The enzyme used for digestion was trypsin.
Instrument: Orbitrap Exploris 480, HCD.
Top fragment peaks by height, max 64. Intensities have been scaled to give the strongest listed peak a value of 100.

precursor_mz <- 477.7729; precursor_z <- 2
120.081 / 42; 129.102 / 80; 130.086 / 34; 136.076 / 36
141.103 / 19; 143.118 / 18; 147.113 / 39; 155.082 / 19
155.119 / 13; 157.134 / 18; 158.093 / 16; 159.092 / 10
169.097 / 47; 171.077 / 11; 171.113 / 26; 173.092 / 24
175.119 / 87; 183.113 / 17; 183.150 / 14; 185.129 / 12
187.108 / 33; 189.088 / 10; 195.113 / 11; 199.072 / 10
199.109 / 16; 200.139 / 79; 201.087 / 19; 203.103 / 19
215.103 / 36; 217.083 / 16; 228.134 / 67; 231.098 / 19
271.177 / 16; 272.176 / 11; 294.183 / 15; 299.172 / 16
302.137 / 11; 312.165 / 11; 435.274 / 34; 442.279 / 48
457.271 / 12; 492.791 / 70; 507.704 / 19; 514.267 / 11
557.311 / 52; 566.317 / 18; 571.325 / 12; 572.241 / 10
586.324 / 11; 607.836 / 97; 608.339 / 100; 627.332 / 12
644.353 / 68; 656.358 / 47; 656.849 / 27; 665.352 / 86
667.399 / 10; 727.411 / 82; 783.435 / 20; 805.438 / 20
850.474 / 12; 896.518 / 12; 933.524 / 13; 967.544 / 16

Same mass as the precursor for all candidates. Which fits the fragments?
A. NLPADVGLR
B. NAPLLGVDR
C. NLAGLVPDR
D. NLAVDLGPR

The answer is D, NLAVDLGPR.

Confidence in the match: 0.98
Peak identities:
- 158.09: y1-NH3
- 175.12: y1
- 200.14: a2
- 228.13: b2
- 271.18: a3
- 272.18: y2
- 299.17: b3
- 312.17: y3-NH3
- 442.28: y4
- 557.31: y5
- 608.34: b6-H2O
- 665.35: b7-H2O
- 727.41: y7